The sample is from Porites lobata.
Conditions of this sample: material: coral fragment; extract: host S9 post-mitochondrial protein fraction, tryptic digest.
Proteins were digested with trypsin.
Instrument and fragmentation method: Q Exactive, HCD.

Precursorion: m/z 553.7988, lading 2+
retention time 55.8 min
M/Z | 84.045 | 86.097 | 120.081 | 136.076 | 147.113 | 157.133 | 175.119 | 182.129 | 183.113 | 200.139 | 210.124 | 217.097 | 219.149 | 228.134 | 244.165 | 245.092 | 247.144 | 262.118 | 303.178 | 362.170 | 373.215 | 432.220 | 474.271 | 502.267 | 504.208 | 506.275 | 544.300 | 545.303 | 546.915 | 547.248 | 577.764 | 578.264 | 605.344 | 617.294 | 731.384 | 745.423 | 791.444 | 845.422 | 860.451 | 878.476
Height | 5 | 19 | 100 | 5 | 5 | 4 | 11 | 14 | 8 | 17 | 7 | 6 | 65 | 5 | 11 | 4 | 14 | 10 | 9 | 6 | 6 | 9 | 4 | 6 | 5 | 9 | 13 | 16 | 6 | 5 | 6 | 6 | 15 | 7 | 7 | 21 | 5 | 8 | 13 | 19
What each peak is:
120.081 immonium F
219.149 a2
745.423 y7
86.097 immonium L/I
247.144 b2
860.451 y8
244.165 y2
845.422 b8-H2O
373.215 y7^2
362.170 b3
502.267 internal PYAGL
136.076 immonium Y
147.113 y1
Best candidate: FVDPYAGLPK (prob. 90%)
Formula: C54H79N11O14
Mass error: +2.0 ppm
Explained intensity: 55%
Protein's organism: Porites lobata
Neutral mass: 1105.583 Da
Residues the ladder does not order: F1-V2, P4-L8